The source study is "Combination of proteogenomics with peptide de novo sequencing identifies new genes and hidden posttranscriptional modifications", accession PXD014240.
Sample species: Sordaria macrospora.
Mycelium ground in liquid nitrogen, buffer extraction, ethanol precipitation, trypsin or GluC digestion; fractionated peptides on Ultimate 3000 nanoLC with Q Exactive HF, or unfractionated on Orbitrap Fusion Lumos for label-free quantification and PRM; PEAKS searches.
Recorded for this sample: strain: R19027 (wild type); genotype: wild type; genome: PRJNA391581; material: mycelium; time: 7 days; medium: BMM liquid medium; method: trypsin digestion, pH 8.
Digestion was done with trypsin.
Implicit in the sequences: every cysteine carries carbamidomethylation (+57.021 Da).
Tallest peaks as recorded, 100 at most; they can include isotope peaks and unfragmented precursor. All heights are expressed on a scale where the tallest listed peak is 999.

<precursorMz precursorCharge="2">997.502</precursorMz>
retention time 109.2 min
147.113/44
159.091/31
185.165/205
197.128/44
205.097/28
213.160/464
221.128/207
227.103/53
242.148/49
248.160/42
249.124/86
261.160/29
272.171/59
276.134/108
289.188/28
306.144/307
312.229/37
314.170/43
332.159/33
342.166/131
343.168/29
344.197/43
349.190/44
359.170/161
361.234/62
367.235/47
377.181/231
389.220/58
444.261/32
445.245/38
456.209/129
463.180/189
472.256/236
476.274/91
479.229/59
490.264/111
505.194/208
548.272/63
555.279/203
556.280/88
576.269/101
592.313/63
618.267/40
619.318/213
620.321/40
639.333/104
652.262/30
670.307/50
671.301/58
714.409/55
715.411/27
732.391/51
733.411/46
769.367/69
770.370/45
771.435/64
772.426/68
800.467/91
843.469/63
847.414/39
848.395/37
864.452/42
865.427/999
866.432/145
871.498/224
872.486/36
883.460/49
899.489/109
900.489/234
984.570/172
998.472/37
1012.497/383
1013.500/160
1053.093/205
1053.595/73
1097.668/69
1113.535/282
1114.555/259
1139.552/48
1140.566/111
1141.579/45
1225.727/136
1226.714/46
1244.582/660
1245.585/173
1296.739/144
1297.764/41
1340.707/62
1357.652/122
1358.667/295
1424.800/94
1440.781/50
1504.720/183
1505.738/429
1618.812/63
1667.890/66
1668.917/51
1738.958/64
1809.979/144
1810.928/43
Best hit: TFGALFLMTFPEYDLTK [firm, 99%]
Mods: none
Calculated mass: 1992.9907 Da
Matched intensity: 47%
Bonds covered: 13 of 16
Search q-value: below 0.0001
From protein: Casein kinase II subunit beta (SMACR_00700, A0A8S8ZY03)
Species: Sordaria macrospora
Order not shown by the fragments: T1-F2, P11-E12, D14-L15
Ions assigned: y7 at 865.43 | y10 at 1244.58 | y8 at 1012.50 | b3 at 306.14 | y9 at 1113.54 | b5-H2O at 472.26 | b4 at 377.18 | b6-H2O at 619.32 | PEYD internal at 505.19 | a2 at 221.13 | y12 at 1504.72 | y10 iso1 at 1245.59 | b4-H2O at 359.17 | y8 iso1 at 1013.50 | y7 iso1 at 866.43 | y11 at 1357.65 | b5 at 490.26 | FGA internal at 276.13 | y5 at 639.33 | y4 at 476.27 | b2 at 249.12 | y9-H2O++ at 548.27 | FGAL internal at 389.22 | PE internal at 227.10 | GAL internal at 242.15 | y1 at 147.11 | y2 at 248.16 | b6-H2O iso1 at 620.32 | y7-H2O at 847.41 | y7-NH3 at 848.40 | LF internal at 261.16 | FG internal at 205.10
Apparently also in the isolation window: VLVPSYDLPVVAAGWQAQLIAGELTKPR, 3+, precursor 997.89. Ions: b2 at 213.16 | y2 at 272.17 | b3 at 312.23 | y8 at 871.50 | y10 at 1097.67 | y11 at 1225.73 | y16 at 1738.96